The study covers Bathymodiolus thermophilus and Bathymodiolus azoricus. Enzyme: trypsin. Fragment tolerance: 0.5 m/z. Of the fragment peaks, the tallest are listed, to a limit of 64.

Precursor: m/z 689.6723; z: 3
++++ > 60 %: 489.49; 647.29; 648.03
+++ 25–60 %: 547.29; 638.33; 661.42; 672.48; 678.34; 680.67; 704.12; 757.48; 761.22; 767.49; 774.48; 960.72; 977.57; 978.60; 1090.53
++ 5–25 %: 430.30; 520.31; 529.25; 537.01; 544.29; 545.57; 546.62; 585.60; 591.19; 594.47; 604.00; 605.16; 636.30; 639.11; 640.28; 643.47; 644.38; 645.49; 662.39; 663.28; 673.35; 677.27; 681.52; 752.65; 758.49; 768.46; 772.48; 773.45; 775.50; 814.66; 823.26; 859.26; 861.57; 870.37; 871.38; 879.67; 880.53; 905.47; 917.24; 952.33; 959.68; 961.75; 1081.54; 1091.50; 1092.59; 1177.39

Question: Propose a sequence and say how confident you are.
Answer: {"MSNTLNLSNDPIENTLYK": "99%"}

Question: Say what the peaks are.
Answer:
489.49,y8^2
529.25,b5-18
547.29,b5
594.47,b11^2
604.00,y10^2
638.33,y5
647.29,y11^2
661.42,b6
662.39,b6 isotope
704.12,y12^2
761.22,y13^2
767.49,y6
768.46,y6 isotope
772.48,b14^2
774.48,b7
775.50,b7 isotope
879.67,b16^2
880.53,y7
977.57,y8
978.60,y8 isotope
1090.53,b10
1091.50,b10 isotope